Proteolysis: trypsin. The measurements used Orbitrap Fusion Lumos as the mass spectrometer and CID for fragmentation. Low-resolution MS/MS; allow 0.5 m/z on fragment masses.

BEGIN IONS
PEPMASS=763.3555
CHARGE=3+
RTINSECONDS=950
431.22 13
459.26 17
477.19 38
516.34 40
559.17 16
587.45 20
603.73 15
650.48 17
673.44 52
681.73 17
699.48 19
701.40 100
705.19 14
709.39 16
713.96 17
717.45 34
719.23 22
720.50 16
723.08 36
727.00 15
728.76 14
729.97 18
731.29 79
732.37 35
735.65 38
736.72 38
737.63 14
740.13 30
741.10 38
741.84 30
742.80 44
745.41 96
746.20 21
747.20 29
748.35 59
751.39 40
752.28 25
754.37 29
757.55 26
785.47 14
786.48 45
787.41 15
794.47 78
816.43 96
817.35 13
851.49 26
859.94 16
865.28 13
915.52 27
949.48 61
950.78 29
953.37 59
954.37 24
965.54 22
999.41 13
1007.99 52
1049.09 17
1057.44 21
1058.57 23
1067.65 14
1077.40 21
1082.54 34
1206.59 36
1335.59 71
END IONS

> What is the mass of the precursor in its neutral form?
2287.045 Da, which is the difference m/z − 1.00728 multiplied by 3.

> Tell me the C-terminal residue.
Residue: arginine (R).

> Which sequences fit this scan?
[+229.1629]-EAENLM[+31.9898]QEEHDNQANVR (90%)

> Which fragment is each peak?
459.26,y4
587.45,y5
701.40,y6
816.43,y7
953.37,y8
477.19,y8 2+
1082.54,y9
865.28,y14 2+
965.54,y16 2+
673.44,b4
786.48,b5
949.48,b6
1077.40,b7
1206.59,b8
603.73,b8 2+
1335.59,b9
794.47,b11 2+
851.49,b12 2+
915.52,b13 2+
1007.99,b15 2+
1057.44,b16 2+
785.47,b11-H2O 2+
757.55,precursor-H2O 3+
787.41,b5 isotope
817.35,y7 isotope
954.37,y8 isotope

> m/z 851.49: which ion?
Peak m/z 851.49 -> b12 2+: the first 12 residues (EAENLMQEEHDN), charge 2+.

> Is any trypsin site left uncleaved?
There are none.

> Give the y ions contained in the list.
y4, y5, y6, y7, y8, y9, y14 and y16.

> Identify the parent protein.
Antiviral innate immune response effector IFIT1 (IFIT1, P09914), residues 77 to 93.